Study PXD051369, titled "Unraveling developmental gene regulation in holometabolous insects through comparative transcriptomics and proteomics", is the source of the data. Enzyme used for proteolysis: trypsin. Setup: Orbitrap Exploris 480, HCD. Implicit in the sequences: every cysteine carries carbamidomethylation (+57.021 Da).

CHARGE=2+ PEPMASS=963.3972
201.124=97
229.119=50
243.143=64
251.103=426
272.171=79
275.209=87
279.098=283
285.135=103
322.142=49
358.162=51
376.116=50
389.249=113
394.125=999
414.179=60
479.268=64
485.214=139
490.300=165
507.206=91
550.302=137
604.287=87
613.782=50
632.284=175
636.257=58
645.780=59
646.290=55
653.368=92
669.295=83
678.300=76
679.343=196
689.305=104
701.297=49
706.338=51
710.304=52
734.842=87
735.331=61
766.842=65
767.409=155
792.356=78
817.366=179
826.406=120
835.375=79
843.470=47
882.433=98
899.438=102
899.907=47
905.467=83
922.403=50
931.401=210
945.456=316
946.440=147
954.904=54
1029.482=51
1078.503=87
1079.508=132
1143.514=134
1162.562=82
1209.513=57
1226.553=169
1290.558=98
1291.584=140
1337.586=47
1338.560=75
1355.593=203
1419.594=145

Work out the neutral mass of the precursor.
Result 1924.780 Da; calc: (m/z − 1.00728) × 2.

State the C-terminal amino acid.
The residue is lysine (K).

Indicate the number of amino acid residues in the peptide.
It contains 15 residues.

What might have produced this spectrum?
DYDIEM[Oxidation]NM[Oxidation]DNYTNKK [99%]

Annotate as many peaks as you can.
201.124 internal DI-28; 229.119 internal DI; 251.103 a2; 275.209 y2; 279.098 b2; 358.162 internal DIE; 376.116 b3-18; 389.249 y3; 394.125 b3; 490.300 y4; 507.206 b4; 613.782 y10-64^2; 636.257 b5; 645.780 y10^2; 653.368 y5; 678.300 y11-64^2; 701.297 y11-18^2; 710.304 y11^2; 734.842 y12-64^2; 766.842 y12^2; 767.409 y6; 882.433 y7; 931.401 p-64^2; 1029.482 y8; 1143.514 y9; 1226.553 y10-64; 1290.558 y10; 1355.593 y11-64; 1419.594 y11

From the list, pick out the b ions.
b2, b3, b4 and b5.

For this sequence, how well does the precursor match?
The error is -1.1 ppm relative to the theoretical m/z of 963.3982.

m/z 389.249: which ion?
The signal at m/z 389.249 corresponds to y3, namely the last 3 residues (NKK), charge 1+.

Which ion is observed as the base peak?
The identity of the m/z 394.125 peak is b3: the first 3 residues (DYD), charge 1+.